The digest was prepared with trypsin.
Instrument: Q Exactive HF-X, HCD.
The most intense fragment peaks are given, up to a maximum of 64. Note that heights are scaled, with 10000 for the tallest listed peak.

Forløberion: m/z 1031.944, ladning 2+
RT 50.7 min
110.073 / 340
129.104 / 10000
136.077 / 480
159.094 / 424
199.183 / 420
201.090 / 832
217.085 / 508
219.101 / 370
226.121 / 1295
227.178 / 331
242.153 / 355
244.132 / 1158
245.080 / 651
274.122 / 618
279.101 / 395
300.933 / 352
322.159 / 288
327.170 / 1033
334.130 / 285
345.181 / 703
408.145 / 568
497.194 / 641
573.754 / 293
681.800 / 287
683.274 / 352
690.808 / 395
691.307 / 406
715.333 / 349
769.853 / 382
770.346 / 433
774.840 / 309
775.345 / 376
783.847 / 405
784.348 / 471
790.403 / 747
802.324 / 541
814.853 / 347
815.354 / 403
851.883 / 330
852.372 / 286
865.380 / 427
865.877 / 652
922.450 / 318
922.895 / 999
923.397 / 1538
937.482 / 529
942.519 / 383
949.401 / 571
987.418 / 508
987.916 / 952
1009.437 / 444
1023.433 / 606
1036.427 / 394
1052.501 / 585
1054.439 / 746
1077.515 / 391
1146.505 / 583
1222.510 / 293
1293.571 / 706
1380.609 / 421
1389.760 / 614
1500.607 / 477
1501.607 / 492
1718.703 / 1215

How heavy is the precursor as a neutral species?
Subtract 1.00728 from the m/z and multiply the result by 2: 2061.873 Da.

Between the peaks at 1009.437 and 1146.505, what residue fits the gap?
That is a gap of 137.068, so it matches histidine (H) (residue mass 137.059).

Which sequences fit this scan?
1) TDKPSGEMYHFSWYDEA, 0.99

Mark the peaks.
110.073 = Imm-H, 136.077 = Imm-Y, 159.094 = Imm-W, 201.090 = y2-H2O, 217.085 = b2, 219.101 = y2, 327.170 = b3-H2O, 334.130 = y3, 345.181 = b3, 408.145 = internal YDE, 497.194 = y4, 573.754 = b10^2, 681.800 = b12-H2O^2, 683.274 = y5, 690.808 = b12^2, 691.307 = b12^2 13C, 715.333 = b7, 774.840 = b13-H2O^2, 775.345 = b13-H2O^2 13C, 783.847 = b13^2, 784.348 = b13^2 13C, 802.324 = y13-H2O^2, 865.380 = b14^2, 865.877 = b14^2 13C, 922.895 = b15^2, 923.397 = b15^2 13C, 987.418 = b16^2, 987.916 = b16^2 13C, 1009.437 = b9, 1023.433 = precursor-NH3^2, 1036.427 = y8-H2O, 1054.439 = y8, 1146.505 = b10, 1293.571 = b11, 1380.609 = b12, 1718.703 = y14

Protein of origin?
6-phosphogluconate dehydrogenase, decarboxylating (gndA, A0AB35FZZ9, Leuconostoc gelidum), residues 459 to 475; the same sequence is also encoded elsewhere (other genes: 2).

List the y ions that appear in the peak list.
y2, y3, y4, y5, y8 and y14.

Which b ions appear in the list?
b2, b3, b7, b9, b10, b11, b12, b13, b14, b15 and b16.

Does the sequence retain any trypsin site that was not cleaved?
Missed cleavages: none.